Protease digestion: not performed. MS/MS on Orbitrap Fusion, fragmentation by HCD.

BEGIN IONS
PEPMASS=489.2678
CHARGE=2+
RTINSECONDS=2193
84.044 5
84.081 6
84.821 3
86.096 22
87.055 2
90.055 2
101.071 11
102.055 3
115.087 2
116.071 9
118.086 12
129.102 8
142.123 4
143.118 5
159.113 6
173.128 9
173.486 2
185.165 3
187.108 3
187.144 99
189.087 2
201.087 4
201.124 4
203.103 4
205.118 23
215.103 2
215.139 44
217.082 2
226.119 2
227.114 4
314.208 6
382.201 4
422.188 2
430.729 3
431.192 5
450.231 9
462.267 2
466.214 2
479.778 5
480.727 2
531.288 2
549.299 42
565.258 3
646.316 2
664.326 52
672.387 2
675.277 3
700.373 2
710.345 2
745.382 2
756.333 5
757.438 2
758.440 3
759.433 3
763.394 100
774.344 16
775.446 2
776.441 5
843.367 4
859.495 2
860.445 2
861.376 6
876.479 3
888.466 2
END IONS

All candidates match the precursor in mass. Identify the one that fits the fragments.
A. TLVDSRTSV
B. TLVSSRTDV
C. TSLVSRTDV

A

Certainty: near certain
Annotation:
y1 +V	118.086
y2 +S	205.118
y4 +RT	462.267
y5 +S	549.299
y6 +D	664.326
y7 +V	763.394
y7^2	382.201
y8 +L	876.479
b2 +TL	215.139
b3 +V	314.208
b8	860.445
b8^2	430.729
y2-H2O	187.108
y5-H2O	531.288
y6-H2O	646.316
y7-H2O	745.382
a2	187.144
TS internal	189.087
VD internal	215.103
immonium L/I	86.096